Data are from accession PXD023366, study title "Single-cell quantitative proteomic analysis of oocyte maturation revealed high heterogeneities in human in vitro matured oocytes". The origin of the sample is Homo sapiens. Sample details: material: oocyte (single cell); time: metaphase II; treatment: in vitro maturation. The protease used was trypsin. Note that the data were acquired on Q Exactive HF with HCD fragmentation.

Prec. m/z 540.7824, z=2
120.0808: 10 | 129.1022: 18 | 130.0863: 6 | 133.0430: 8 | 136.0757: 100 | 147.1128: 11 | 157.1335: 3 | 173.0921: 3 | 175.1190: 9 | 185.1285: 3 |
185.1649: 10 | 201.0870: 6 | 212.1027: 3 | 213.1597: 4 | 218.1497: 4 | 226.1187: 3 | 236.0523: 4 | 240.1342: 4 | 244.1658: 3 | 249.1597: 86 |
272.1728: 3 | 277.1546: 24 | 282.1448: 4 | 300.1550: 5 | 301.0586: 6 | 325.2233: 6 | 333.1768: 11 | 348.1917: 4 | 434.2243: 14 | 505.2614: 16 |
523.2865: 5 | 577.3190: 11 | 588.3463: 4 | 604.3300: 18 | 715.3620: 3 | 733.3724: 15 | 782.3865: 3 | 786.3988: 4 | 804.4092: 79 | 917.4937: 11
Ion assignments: 129.1022 y1-H2O, 130.0863 y1-NH3, 136.0757 imm. Y, 147.1128 y1, 157.1335 int LA-CO, 173.0921 int AT, 185.1285 int LA, 201.0870 int AE, 249.1597 a2, 277.1546 b2, 282.1448 int AEV-H2O, 300.1550 int AEV, 333.1768 y3, 348.1917 b3, 434.2243 y4, 505.2614 y5, 604.3300 y6, 715.3620 y7-H2O, 733.3724 y7, 786.3988 y8-H2O, 804.4092 y8, 917.4937 y9
Plausible peptides:
* YLAEVATGEK (near certain)
Theoretical neutral mass: 1079.5499 Da
Precursor error: +0.3 ppm
Matched intensity: 81%
Bond coverage: 8 of 9
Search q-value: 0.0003
Protein match: 14-3-3 protein gamma (YWHAG, P61981)
Protein positions: 133-142
Organism: Homo sapiens
Neutral mass: 1079.550 Da